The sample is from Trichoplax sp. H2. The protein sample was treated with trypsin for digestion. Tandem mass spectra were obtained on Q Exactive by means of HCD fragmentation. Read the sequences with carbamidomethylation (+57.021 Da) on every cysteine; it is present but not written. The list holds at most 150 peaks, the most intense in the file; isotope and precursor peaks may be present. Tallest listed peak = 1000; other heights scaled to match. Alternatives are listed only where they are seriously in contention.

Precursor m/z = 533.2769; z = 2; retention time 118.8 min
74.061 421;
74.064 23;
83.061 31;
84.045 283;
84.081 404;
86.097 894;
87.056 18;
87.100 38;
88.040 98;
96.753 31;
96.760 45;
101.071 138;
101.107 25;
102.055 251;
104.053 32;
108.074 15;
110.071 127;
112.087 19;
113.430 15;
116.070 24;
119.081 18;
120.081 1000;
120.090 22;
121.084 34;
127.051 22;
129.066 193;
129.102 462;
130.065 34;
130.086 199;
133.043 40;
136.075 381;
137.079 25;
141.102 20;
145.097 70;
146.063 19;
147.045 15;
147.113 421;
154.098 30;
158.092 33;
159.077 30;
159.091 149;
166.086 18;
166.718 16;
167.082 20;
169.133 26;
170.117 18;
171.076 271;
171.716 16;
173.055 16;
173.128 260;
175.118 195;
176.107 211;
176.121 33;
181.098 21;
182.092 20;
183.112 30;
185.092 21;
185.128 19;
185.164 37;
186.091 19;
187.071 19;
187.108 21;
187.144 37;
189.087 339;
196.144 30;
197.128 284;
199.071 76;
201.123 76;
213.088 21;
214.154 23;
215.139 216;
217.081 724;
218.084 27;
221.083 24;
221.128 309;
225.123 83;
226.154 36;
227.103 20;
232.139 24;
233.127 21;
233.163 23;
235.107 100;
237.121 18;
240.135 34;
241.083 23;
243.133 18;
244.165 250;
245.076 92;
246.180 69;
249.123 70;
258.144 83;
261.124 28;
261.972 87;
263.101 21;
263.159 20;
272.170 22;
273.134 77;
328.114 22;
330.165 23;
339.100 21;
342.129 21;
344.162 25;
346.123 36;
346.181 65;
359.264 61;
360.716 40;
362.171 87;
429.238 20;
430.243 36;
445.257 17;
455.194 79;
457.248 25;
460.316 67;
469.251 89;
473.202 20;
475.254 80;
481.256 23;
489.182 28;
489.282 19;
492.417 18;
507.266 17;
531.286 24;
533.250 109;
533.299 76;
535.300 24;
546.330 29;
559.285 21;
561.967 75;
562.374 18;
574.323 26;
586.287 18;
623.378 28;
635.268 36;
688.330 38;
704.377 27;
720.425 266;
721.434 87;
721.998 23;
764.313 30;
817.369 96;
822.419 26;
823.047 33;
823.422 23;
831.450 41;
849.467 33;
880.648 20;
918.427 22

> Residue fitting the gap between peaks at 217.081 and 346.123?
A gap of 129.042 fits glutamate (E), residue mass 129.043.

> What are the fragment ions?
  147.113 y1 +K
  246.180 y2 +V
  359.264 y3 +L
  460.316 y4 +T
  623.378 y5 +Y
  720.425 y6 +P
  360.716 y6^2
  849.467 y7 +E
  217.081 b2 +TD
  346.123 b3 +E
  129.102 y1-H2O
  130.086 y1-NH3
  831.450 y7-H2O
  199.071 b2-H2O
  328.114 b3-H2O
  74.061 a1
  189.087 a2
  342.129 int DEP
  344.162 int PYT-H2O
  362.171 int PYT
  475.254 int PYTL
  574.323 int PYTLV
  84.045 immonium E-H2O
  84.081 immonium K-NH3
  86.097 immonium L/I
  88.040 immonium D
  101.107 immonium K
  102.055 immonium E
  136.075 immonium Y
  87.100 immonium L/I 13C
  137.079 immonium Y 13C
  218.084 b2 13C
  721.434 y6 13C

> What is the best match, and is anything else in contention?
1) TDEPYTLVK: almost certain, 99%

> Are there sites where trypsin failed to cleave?
No, none.

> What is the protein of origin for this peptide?
Protein kinase domain-containing protein (TRIADDRAFT_29114, B3S534, Trichoplax adhaerens), residues 135 to 143.